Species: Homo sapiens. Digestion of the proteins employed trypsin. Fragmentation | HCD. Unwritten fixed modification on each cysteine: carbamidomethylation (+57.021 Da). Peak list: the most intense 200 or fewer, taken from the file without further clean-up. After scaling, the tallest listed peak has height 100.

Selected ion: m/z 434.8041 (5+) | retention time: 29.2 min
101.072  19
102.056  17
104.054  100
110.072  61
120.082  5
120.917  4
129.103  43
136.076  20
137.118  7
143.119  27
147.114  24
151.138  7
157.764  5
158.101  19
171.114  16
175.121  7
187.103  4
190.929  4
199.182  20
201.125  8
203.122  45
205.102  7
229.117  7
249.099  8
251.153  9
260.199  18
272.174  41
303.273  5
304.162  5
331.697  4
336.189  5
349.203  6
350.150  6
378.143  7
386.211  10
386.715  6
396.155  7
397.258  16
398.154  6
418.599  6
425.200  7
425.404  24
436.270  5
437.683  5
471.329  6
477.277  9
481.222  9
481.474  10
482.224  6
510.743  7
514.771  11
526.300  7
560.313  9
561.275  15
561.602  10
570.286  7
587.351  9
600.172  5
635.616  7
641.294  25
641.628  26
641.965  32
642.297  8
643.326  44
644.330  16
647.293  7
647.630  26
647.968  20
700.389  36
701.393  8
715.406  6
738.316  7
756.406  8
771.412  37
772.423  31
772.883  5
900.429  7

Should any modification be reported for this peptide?
The answer is no.

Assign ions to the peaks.
147.114 (y1 +K), 260.199 (y2 +L), 397.258 (y3 +H), 526.300 (y4 +E), 900.429 (y7 +ENM), 514.771 (y8++ +K), 561.275 (y13+++), 647.293 (y15+++ +EE), 129.103 (y1-H2O), 570.286 (y9-NH3++), 203.122 (a2), 378.143 (EEH-H2O internal), 396.155 (EEH internal), 398.154 (EHM internal), 101.072 (imm Q), 102.056 (imm E), 104.054 (imm M), 110.072 (imm H)

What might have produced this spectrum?
* MVEEHMEQQKENMEHLK - 99%

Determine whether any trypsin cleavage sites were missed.
Uncut after K10; total 1.

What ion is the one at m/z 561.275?
Ion: y13+++. m/z: 561.275. Corresponds to the last 13 residues (HMEQQKENMEHLK), charge 3+.

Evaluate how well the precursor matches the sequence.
+8.7 ppm, based on a calculated m/z of 434.8003.

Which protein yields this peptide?
Structural maintenance of chromosomes protein 6 (SMC6, Q96SB8), residues 754 to 770.